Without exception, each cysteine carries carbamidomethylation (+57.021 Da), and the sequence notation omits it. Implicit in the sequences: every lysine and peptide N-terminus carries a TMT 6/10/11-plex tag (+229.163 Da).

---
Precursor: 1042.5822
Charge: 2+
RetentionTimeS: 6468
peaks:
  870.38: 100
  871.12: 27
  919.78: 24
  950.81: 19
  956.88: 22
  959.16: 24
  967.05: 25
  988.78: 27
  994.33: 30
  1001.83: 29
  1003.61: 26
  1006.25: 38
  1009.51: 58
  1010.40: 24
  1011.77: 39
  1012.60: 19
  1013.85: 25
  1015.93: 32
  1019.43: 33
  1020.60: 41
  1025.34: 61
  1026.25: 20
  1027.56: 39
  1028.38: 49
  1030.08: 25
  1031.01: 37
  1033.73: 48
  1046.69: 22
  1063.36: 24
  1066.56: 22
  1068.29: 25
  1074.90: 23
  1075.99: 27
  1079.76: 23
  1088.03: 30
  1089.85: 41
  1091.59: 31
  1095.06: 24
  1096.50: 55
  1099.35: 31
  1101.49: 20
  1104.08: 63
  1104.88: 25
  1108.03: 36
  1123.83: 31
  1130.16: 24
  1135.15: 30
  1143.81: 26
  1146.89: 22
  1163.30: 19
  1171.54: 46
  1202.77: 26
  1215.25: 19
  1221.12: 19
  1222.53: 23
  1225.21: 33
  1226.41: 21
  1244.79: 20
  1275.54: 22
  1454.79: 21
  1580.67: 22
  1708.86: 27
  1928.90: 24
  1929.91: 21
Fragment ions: 1454.79 y12 | 870.38 y14(2+) +RE | 1580.67 b12 | 1708.86 b14 +GA | 1033.73 parent-H2O(2+)
Putative IDs:
- DREGFFTNGLTLGAK (65%)
Neutral mass: 2083.150 Da

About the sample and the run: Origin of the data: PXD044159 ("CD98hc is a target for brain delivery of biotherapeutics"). The sample was sourced from Homo sapiens. Proteins were cut into peptides with trypsin. Instrument and fragmentation method: Orbitrap Fusion, CID. The fragment scans are low resolution (about ±0.5 m/z).